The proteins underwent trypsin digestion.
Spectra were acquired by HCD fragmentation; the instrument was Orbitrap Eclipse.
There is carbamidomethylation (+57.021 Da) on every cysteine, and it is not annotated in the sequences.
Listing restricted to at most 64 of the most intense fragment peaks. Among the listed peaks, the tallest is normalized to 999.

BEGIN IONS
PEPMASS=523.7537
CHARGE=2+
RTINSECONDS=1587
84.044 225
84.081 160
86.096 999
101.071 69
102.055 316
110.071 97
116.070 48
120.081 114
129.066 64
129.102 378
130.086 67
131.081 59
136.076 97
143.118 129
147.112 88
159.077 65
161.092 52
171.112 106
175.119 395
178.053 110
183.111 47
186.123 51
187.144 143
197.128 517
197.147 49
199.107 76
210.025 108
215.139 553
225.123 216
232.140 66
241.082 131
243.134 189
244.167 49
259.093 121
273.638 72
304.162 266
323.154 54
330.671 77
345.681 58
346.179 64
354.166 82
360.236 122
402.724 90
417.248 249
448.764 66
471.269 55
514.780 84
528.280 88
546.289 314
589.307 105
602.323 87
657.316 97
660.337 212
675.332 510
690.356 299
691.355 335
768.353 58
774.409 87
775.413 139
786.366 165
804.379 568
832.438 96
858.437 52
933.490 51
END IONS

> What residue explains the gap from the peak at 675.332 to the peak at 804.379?
Difference 129.047, in line with glutamate (E) (residue mass 129.043).

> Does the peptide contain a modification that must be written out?
None.

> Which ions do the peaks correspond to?
175.119 is y1 +R, 304.162 is y2 +E, 417.248 is y3 +I, 546.289 is y4 +E, 675.332 is y5 +E, 804.379 is y6 +E, 243.134 is b2 +EL, 528.280 is y4-H2O, 657.316 is y5-H2O, 786.366 is y6-H2O, 225.123 is b2-H2O, 354.166 is b3-H2O, 102.055 is a1, 215.139 is a2, 241.082 is internal EE-H2O, 259.093 is internal EE, 84.044 is imm(E-H2O), 86.096 is imm(L/I)

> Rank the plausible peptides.
#1 ELEEEIER | near certain

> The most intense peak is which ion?
m/z 86.096 is due to imm(L/I), that is, the immonium ion of leucine or isoleucine.

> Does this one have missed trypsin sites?
No missed sites.

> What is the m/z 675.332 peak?
The annotation at m/z 675.332 is y5, which stands for the last 5 residues (EEIER), charge 1+.

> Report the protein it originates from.
Periplakin (Ppl, Q9R269), residues 896 to 903.